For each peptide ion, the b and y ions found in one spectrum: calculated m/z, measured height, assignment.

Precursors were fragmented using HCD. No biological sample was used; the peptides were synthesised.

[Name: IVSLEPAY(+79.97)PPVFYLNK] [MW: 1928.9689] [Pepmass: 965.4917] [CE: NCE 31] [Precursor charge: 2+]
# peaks
(147.11,4) [y1]
(213.16,22) [b2]
(261.16,12) [y2]
(300.19,28) [b3]
(374.24,6) [y3]
(413.28,2) [b4]
(489.28,2) [y8^2+]
(537.30,11) [y4]
(542.32,7) [b5]
(646.31,2) [y10^2+]
(684.37,20) [y5]
(694.84,91) [y11^2+]
(880.49,6) [y7]
(953.44,2) [b8]
(977.55,100) [y8]
(1220.58,13) [y9]
(1291.61,6) [y10]
(1388.67,84) [y11]

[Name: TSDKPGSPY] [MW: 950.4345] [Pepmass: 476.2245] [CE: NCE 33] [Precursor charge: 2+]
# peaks
(182.08,5) [y1]
(189.09,19) [b2]
(279.13,100) [y2]
(304.11,3) [b3]
(366.17,6) [y3]
(385.69,3) [b8^2+]
(432.21,2) [b4]
(520.24,40) [y5]
(529.26,1) [b5]
(586.28,1) [b6]
(648.34,11) [y6]
(673.32,26) [b7]
(763.36,33) [y7]
(850.39,26) [y8]

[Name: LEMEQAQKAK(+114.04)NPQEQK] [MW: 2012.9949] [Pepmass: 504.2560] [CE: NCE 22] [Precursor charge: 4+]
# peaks
(147.11,2) [y1]
(243.13,32) [b2]
(275.17,3) [y2]
(315.17,16) [y5^2+]
(374.17,2) [b3]
(404.21,2) [y3]
(462.57,4) [b11^3+]
(493.26,3) [y7^2+]
(503.22,2) [b4]
(515.26,2) [b9^2+]
(528.78,2) [y8^2+]
(532.27,1) [y4]
(547.62,5) [y13^3+]
(580.62,3) [b14^3+]
(591.30,100) [y14^3+]
(592.82,5) [y9^2+]
(623.30,2) [b15^3+]
(629.33,16) [y5]
(631.28,3) [b5]
(634.31,24) [y15^3+]
(656.85,6) [y10^2+]
(692.37,10) [y11^2+]
(693.35,7) [b11^2+]
(743.37,3) [y6]
(756.40,12) [y12^2+]
(820.92,7) [y13^2+]